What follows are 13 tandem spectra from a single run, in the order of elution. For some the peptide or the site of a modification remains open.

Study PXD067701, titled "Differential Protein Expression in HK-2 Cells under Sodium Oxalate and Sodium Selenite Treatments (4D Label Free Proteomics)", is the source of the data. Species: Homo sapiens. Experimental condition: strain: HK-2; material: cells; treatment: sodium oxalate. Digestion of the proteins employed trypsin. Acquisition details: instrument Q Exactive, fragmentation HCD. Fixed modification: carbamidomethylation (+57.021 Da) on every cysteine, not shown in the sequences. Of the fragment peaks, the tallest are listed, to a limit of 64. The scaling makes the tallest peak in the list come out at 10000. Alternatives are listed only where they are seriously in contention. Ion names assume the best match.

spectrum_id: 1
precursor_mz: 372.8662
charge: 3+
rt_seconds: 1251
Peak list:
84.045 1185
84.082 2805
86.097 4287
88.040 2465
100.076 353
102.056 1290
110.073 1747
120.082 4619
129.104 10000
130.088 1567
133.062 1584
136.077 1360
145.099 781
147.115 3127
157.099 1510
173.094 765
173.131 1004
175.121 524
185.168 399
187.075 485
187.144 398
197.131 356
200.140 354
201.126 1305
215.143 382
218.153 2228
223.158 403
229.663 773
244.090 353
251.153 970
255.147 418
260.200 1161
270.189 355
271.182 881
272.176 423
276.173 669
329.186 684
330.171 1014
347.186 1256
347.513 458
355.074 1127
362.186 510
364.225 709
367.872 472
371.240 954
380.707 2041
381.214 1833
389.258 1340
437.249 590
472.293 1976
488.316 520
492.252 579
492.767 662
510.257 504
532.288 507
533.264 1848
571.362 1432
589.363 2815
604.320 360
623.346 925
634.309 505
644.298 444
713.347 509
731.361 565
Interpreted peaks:
147.12  y1 +K
218.15  y2 +A
381.21  y3 +Y
510.26  y4 +E
623.35  y5 +L
380.71  y6(2+) +H
437.25  y7(2+) +L
244.09  b2 +DQ
129.10  y1-H2O
130.09  y1-NH3
200.14  y2-H2O
201.13  y2-NH3
492.25  y4-H2O
492.77  y8-NH3(2+)
88.04  a1
329.19  a3
84.05  imm(E-H2O)
84.08  imm(K-NH3)
86.10  imm(L/I)
102.06  imm(E)
110.07  imm(H)
136.08  imm(Y)
Candidates, best first:
1. DQLHLEYAK, 0.99
Modifications: none

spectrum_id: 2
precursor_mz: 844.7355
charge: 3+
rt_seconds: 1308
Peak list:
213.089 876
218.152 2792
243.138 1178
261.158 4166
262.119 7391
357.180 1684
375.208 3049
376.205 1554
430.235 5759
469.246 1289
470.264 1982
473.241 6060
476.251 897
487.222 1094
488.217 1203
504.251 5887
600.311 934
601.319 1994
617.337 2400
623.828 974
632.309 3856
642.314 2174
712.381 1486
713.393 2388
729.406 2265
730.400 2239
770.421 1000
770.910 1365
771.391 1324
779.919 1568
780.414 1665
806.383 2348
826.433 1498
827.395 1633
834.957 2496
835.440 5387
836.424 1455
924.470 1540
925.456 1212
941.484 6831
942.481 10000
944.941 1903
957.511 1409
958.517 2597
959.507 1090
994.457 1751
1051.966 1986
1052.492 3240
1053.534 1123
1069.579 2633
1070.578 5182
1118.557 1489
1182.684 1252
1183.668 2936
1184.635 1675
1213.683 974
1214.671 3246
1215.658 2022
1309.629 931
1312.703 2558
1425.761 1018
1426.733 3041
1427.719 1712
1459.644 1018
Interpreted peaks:
218.15  y2 +AK
430.24  y4 +PD
642.31  y6 +PD
1118.56  y10
623.83  y11(2+) +K
944.94  y16(2+)
1052.49  y18(2+) +SK
806.38  y21(3+) +PTD
213.09  b2 +DP
994.46  b17(2+)
1051.97  b18(2+) +D
Candidates, best first:
1. DPTDSKPEDWDKPEHIPDPDAK, 0.90
Modifications: none

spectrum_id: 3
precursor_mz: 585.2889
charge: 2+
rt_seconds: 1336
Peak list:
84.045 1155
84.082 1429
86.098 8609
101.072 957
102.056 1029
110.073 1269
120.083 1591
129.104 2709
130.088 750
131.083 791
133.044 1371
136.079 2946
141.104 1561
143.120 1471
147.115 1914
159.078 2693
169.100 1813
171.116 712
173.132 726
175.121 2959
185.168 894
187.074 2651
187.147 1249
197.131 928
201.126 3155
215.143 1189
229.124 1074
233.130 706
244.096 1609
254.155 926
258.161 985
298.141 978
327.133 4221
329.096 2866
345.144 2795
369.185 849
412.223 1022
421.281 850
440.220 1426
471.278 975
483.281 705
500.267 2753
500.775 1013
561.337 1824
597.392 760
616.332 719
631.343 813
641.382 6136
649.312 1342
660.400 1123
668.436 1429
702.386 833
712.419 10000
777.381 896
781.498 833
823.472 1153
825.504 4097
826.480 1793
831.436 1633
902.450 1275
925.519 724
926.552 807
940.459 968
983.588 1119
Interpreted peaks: no assignments
Candidates, best first: unknown

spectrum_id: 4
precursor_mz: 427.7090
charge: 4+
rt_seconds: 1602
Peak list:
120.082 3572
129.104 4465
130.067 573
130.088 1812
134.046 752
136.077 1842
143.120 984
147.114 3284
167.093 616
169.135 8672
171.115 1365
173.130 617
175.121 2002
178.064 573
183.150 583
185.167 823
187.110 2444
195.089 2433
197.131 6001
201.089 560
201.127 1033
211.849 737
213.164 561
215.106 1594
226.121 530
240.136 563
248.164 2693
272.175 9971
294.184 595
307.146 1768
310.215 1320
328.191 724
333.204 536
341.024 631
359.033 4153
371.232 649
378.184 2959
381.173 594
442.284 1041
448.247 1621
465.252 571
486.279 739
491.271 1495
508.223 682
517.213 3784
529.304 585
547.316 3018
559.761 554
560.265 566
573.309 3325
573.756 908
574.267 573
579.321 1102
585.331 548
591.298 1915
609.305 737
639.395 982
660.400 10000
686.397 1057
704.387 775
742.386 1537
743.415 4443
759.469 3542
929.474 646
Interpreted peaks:
147.11  y1 +K
307.15  y2 +C
378.18  y3 +A
491.27  y4 +L
195.09  b2 +GH
381.17  b3 +W
517.21  b9(2+)
573.76  b10(2+) +L
129.10  y1-H2O
130.09  y1-NH3
591.30  y11-NH3(2+)
167.09  a2
Candidates, best first:
1. GHWEEAAHDLALACK, 0.99
Modifications: only the fixed ones

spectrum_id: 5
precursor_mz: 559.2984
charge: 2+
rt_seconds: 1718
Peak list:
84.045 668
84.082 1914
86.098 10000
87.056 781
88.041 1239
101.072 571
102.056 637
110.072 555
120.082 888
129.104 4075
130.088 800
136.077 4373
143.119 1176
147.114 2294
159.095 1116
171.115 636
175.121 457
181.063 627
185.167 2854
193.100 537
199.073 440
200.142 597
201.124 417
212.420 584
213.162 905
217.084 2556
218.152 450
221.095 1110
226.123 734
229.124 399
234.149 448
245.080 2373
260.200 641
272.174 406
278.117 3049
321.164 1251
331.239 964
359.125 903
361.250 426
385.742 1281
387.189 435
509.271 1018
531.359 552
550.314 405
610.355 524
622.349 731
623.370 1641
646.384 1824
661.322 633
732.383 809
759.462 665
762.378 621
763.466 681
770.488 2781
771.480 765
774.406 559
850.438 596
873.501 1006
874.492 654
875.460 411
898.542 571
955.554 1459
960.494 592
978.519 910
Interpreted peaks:
147.11  y1 +K
260.20  y2 +L
331.24  y3 +A
531.36  y5 +TV
646.38  y6 +D
759.46  y7 +I
873.50  y8 +N
245.08  b2 +DE
359.13  b3 +N
129.10  y1-H2O
130.09  y1-NH3
88.04  a1
217.08  a2
387.19  internal-DTVA
84.05  imm(E-H2O)
84.08  imm(K-NH3)
86.10  imm(L/I)
87.06  imm(N)
102.06  imm(E)
Candidates, best first:
1. DENIDTVALK, 0.99
Modifications: none

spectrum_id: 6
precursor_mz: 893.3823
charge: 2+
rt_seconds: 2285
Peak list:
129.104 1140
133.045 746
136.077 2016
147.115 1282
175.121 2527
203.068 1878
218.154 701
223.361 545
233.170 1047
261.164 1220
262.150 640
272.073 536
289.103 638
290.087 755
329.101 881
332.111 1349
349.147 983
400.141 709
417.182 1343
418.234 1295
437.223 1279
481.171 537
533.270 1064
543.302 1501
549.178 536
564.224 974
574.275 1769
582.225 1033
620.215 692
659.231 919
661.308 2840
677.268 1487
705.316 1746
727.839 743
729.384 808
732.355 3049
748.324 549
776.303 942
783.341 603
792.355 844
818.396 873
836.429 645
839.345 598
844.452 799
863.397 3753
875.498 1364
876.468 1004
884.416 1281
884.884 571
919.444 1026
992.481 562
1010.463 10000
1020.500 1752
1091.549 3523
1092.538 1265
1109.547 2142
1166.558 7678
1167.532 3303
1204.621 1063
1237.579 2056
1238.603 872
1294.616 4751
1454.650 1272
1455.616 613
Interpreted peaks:
175.12  y1 +R
437.22  y3 +FD
574.28  y4 +H
661.31  y5 +S
732.36  y6 +A
863.40  y7 +M
1010.46  y8 +F
1109.55  y9 +V
1166.56  y10 +G
1237.58  y11 +A
1294.62  y12 +G
1454.65  y13 +C
727.84  y13(2+)
792.36  y14(2+) +E
203.07  b2 +SD
332.11  b3 +E
549.18  b5 +CG
620.22  b6 +A
776.30  b8 +GV
783.34  y14-H2O(2+)
884.88  parent-NH3(2+)
289.10  internal-CGA
133.05  imm(C(cam))
Candidates, best first:
1. SDECGAGVFMASHFDR, 0.99
Modifications: only the fixed ones

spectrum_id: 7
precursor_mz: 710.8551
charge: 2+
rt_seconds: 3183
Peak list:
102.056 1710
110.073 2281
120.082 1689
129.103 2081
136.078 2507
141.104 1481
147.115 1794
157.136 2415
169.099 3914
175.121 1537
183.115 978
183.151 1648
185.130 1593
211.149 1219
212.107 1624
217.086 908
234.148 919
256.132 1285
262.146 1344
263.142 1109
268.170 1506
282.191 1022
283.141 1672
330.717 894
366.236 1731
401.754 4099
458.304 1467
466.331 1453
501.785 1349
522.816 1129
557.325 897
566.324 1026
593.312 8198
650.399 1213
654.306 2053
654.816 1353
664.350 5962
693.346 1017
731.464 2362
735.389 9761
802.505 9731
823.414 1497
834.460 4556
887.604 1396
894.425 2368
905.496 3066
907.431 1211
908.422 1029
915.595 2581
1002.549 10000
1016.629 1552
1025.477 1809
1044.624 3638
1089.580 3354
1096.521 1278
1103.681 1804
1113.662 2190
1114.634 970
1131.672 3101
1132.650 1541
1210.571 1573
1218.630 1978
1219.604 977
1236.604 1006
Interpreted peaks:
147.12  y1 +K
262.15  y2 +D
894.43  y8
1025.48  y9 +M
1096.52  y10 +A
1210.57  y11 +N
654.31  y12(2+) +P
211.15  b2 +LP
129.10  y1-H2O
183.15  a2
102.06  imm(E)
Candidates, best first:
1. LPNAMAISEMTDK, 0.85
Modifications: none

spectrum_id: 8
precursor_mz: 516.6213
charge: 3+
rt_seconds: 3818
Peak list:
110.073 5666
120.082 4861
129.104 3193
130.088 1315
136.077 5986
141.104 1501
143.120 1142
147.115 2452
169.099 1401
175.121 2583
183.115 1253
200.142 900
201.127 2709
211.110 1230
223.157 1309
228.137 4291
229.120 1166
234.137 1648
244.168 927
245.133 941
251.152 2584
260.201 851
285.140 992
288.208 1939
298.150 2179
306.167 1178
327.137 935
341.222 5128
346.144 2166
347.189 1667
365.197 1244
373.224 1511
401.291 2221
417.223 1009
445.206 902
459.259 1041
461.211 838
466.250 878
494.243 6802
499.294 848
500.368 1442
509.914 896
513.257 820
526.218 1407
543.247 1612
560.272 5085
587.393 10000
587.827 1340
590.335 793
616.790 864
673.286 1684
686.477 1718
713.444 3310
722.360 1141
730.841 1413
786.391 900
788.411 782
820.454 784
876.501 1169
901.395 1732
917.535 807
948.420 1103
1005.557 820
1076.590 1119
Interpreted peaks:
147.12  y1 +K
244.17  y2 +P
341.22  y3 +P
713.44  y6 +PFK
876.50  y7 +Y
1005.56  y8 +E
1076.59  y9 +A
228.14  b2 +IN
129.10  y1-H2O
130.09  y1-NH3
211.11  b2-NH3
200.14  a2
461.21  internal-PAEY
120.08  imm(F)
136.08  imm(Y)
Candidates, best first:
1. INFPAEYPFKPPK, 0.99
Modifications: none

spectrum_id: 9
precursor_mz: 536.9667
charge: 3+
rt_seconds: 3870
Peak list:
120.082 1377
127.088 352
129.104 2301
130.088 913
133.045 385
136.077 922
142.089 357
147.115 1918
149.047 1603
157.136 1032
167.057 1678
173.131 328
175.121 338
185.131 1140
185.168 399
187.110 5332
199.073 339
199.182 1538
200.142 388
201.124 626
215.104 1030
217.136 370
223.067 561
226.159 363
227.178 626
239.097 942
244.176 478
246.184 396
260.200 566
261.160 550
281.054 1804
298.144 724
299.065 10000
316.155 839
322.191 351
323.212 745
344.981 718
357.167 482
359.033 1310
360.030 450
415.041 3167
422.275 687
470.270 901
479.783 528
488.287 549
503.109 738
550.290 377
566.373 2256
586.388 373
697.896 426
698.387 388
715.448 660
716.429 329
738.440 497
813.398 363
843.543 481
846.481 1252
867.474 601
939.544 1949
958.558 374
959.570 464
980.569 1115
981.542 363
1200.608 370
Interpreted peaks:
147.12  y1 +K
261.16  y2 +N
488.29  y4 +QV
738.44  y6 +HI
867.47  y7 +E
980.57  y8 +I
697.90  y12(2+)
215.10  b2 +DV
129.10  y1-H2O
130.09  y1-NH3
187.11  a2
Candidates, best first:
1. DVDSLVIEHIQVNK, 0.95
Modifications: none

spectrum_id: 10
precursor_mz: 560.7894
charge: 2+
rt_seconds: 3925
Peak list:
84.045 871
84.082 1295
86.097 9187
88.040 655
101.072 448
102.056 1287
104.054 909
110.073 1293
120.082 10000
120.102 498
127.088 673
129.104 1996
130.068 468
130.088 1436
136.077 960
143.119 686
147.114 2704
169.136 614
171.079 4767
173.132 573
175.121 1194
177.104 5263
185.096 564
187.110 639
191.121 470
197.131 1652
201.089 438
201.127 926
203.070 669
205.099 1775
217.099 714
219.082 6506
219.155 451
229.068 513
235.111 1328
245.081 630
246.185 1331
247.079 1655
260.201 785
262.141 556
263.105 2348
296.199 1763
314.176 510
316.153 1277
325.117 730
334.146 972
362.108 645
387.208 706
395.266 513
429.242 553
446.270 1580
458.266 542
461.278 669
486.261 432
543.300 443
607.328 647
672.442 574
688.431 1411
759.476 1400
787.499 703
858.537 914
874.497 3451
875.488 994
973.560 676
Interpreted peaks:
147.11  y1 +K
246.19  y2 +V
446.27  y4 +AE
672.44  y6 +II
759.48  y7 +S
874.50  y8 +D
247.08  b2 +DM
362.11  b3 +D
129.10  y1-H2O
130.09  y1-NH3
429.24  y4-NH3
229.07  b2-H2O
88.04  a1
219.08  a2
314.18  internal-IAE
316.15  internal-DSI
84.05  imm(E-H2O)
84.08  imm(K-NH3)
86.10  imm(L/I)
102.06  imm(E)
104.05  imm(M)
Candidates, best first:
1. DMDSIIAEVK, 0.99
Modifications: none

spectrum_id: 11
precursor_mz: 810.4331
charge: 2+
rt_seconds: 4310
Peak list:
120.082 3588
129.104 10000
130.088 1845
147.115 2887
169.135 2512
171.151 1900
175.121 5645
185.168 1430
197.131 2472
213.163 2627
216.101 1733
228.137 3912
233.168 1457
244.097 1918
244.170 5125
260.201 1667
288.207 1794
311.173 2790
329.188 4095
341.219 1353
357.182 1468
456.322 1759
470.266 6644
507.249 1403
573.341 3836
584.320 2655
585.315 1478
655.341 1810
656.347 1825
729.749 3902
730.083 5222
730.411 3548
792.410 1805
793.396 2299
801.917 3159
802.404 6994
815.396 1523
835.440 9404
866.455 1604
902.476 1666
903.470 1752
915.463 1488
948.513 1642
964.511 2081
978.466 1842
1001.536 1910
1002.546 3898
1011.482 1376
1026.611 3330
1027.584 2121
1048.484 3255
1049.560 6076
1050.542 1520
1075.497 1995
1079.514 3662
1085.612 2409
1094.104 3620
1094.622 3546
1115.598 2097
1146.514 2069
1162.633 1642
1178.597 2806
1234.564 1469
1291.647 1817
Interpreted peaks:
147.12  y1 +K
244.17  y2 +P
470.27  y4 +PE
815.40  y7 +DMV
978.47  y8 +Y
1079.51  y9 +T
1178.60  y10 +V
1291.65  y11 +L
228.14  b2 +IN
329.19  b3 +T
129.10  y1-H2O
130.09  y1-NH3
311.17  b3-H2O
902.48  b8-H2O
903.47  b8-NH3
801.92  parent-NH3(2+)
Candidates, best first:
1. INTLVTYDMVPEPK, 0.99
Modifications: none

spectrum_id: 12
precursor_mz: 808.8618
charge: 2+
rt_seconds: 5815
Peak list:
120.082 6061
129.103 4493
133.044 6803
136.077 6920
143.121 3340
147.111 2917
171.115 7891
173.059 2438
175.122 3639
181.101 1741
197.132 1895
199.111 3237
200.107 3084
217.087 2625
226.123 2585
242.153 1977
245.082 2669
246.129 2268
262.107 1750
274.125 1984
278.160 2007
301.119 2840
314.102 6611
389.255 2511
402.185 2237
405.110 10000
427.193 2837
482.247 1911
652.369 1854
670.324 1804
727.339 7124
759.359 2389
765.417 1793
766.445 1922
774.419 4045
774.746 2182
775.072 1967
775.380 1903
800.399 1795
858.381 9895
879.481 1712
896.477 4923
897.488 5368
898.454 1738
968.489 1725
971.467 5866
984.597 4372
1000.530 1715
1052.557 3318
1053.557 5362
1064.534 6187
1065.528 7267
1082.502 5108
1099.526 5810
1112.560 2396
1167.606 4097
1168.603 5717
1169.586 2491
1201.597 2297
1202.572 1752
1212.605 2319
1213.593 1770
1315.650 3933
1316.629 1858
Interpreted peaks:
147.11  y1 +K
278.16  y2 +M
482.25  y4 +GF
670.32  y6 +GM
727.34  y7 +G
858.38  y8 +M
971.47  y9 +I
1099.53  y10 +Q
1212.61  y11 +I
245.08  b2 +DE
405.11  b3 +C
759.36  b6 +IQI
129.10  y1-H2O
1082.50  y10-NH3
217.09  a2
402.19  internal-CIQ
120.08  imm(F)
133.04  imm(C(cam))
Candidates, best first:
1. DECIQIMGGMGFMK, 0.99
Modifications: only the fixed ones

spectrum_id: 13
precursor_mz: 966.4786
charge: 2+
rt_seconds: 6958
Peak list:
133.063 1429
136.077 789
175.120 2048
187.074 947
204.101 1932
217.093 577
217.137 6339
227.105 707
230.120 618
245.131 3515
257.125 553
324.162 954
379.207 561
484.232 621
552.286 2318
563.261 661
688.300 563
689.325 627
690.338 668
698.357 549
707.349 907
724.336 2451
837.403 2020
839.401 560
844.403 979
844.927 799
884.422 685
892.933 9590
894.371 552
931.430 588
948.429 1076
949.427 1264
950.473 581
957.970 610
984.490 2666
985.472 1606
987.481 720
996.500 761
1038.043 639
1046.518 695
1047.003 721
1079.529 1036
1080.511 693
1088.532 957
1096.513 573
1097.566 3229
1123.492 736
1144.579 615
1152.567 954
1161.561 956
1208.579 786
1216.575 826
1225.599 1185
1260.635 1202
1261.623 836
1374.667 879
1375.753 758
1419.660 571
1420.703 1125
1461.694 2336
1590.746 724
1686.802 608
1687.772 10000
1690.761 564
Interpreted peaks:
175.12  y1 +R
552.29  y4 +YVD
724.34  y6 +GD
837.40  y7 +L
984.49  y8 +F
1097.57  y9 +L
1260.64  y10 +Y
1374.67  y11 +N
1461.69  y12 +S
1590.75  y13 +E
1687.77  y14 +P
844.40  y14(2+)
892.93  y15(2+) +P
245.13  b2 +FP
948.43  b8
1208.58  b10 +FL
484.23  y8-NH3(2+)
884.42  y15-NH3(2+)
931.43  b8-NH3
217.14  a2
227.11  internal-PE
688.30  internal-PPESNY
136.08  imm(Y)
949.43  b8+i
Candidates, best first:
1. FPPESNYLFLGDYVDR, 0.99
Modifications: none